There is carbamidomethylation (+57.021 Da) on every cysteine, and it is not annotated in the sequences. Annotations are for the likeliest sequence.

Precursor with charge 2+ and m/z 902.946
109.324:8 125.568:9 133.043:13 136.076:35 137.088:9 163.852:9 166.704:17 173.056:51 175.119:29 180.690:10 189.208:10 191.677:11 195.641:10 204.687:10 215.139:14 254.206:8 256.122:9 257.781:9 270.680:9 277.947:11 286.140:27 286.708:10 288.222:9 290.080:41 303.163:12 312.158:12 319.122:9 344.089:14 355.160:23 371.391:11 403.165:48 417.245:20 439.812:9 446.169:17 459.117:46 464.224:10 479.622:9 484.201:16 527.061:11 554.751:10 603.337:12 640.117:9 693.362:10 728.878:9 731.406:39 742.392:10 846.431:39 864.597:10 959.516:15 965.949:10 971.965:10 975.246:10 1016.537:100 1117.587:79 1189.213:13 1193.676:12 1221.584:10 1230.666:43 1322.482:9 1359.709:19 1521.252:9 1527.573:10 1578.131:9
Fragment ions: 175.119 -> y1, 417.245 -> y3, 731.406 -> y6, 846.431 -> y7, 959.516 -> y8, 1016.537 -> y9, 1117.587 -> y10, 1230.666 -> y11, 1359.709 -> y12, 173.056 -> b1, 286.140 -> b2, 446.169 -> b3, 215.139 -> int LT, 290.080 -> int CE, 403.165 -> int ICE, 133.043 -> imm. C(cam)
Proposed peptide: (carb)-EICELTGIDQSVLER
Conf.: 99%
Modified residues: carbamylation on the N-terminus; Formula: C74H125N21O29S; Monoisotopic mass: 1803.8673 Da; Bonds covered: 11 of 14; Protein's organism: Homo sapiens; Order not fixed by the main ion series: Q10-V12, L13-E14

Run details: Source organism: Homo sapiens. Recorded for this sample: clinical group: histologically normal; time: adult; material: lung; extract: basic reversed-phase peptide fractionation; method: basic reversed-phase fractionation, LTQ Orbitrap Velos; fraction: 03. Digest: trypsin. For these spectra the fragmentation method was HCD.